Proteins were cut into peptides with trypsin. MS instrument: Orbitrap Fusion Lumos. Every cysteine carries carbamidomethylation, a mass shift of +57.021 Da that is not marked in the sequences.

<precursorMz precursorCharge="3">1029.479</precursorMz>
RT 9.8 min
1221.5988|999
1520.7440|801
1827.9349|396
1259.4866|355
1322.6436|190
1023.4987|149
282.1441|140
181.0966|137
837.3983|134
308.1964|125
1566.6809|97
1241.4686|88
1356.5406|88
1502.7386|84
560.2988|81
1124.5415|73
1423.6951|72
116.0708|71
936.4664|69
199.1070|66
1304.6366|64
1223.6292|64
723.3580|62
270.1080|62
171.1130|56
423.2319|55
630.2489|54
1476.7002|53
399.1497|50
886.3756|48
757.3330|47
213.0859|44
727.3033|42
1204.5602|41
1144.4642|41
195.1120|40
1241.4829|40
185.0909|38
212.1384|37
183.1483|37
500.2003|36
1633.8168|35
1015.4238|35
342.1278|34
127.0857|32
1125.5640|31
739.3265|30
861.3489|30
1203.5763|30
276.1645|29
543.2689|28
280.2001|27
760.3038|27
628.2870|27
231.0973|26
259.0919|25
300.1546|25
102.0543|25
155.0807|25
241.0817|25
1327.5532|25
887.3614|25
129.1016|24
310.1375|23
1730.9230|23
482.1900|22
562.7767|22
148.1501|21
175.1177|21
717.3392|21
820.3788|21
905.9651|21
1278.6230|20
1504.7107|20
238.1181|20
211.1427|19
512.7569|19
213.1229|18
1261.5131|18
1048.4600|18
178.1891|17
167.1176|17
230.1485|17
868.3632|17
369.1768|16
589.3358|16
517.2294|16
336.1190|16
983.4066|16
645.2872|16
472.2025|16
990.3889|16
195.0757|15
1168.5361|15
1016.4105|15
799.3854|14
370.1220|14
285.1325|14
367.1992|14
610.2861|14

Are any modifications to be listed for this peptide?
No, none to report.

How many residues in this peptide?
Residues: 27.

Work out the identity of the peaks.
1221.5988 y10
1520.7440 y13
1827.9349 y16
1259.4866 b11
1322.6436 y11
1023.4987 y8
282.1441 PTT-H2O internal
181.0966 PT-H2O internal
837.3983 y6
308.1964 PPL internal
1566.6809 b14
1356.5406 b12
1502.7386 y13-H2O
560.2988 y4
1124.5415 y9
1423.6951 y12
936.4664 y7
199.1070 PT internal
1304.6366 y11-H2O
723.3580 y5
270.1080 b3
171.1130 PT-CO internal
423.2319 y3
630.2489 b11^2
399.1497 b4
886.3756 b8
757.3330 b7
213.0859 PD internal
727.3033 b13^2
1204.5602 y10-NH3
1144.4642 b10
195.1120 PP internal
1241.4829 b11-H2O
185.0909 PD-CO internal
212.1384 TK-H2O internal
183.1483 PL-CO internal
500.2003 b5
1633.8168 y14
1015.4238 b9
342.1278 PDE internal
127.0857 a2
739.3265 b7-H2O
1203.5763 y10-H2O
276.1645 y2
543.2689 y4-NH3
628.2870 b6
231.0973 ET internal
259.0919 EE internal
300.1546 PTT internal
102.0543 E immonium
155.0807 b2
241.0817 EE-H2O internal
310.1375 DPP internal
482.1900 b5-H2O
562.7767 y9^2
175.1177 y1
820.3788 y6-NH3
905.9651 y16-NH3^2
211.1427 PL internal
167.1176 PP-CO internal
230.1485 TK internal
868.3632 b8-H2O
472.2025 a5
285.1325 HF internal
610.2861 b6-H2O

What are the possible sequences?
GPDETKEEEEDPPLPTTPTSVNYHFTR
How sure: confident, 99%

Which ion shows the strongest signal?
The peak at m/z 1221.5988 belongs to y10, i.e. the last 10 residues (PTSVNYHFTR), charge 1+.

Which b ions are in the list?
b2, b3, b4, b5, b6, b7, b8, b9, b10, b11, b12, b13 and b14.